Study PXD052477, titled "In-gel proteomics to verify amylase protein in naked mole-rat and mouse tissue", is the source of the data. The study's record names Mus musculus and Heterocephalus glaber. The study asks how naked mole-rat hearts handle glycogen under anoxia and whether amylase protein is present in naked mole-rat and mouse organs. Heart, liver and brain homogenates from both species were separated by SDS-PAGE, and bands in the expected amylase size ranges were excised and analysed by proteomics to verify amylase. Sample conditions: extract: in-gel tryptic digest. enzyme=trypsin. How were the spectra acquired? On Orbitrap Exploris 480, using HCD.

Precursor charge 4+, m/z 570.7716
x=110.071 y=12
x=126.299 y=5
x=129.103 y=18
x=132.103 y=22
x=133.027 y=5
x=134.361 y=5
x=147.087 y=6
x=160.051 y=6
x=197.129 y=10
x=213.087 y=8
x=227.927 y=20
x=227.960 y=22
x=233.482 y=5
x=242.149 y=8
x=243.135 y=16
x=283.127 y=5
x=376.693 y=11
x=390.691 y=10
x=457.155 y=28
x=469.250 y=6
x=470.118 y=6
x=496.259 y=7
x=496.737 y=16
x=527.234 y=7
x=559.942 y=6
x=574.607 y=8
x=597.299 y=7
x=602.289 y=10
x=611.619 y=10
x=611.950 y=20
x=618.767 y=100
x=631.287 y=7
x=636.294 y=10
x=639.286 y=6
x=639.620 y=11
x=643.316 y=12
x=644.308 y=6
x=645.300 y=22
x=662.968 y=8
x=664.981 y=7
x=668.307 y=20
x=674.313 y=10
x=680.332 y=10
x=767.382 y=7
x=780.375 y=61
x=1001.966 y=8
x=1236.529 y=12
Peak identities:
b11(2+) 618.767
b7 780.375
int. PDED 457.155
y1 132.103
b17(3+) 645.300
b16(3+) isotope 611.950
b9(2+) 496.737
y2-17 243.135
b11 1236.529
b6 643.316
H immonium 110.071
b16(3+) 611.619
y11-17(2+) 636.294
b18(3+) 674.313
b7(2+) 390.691
b18-18(2+) 1001.966
int. PD 213.087
y2-18 242.149
int. PRNT 469.250
Ranked matches:
- NSRPSTHPDEDPRNTQTSQI, 0.90
Modifications: none; Chemical formula: C91H146N32O37; Explained intensity: 61%; Bond coverage: 8 of 19; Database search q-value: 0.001; Protein: BRISC complex subunit Abraxas 2 (Abraxas2, Q3TCJ1); Residues: 396-415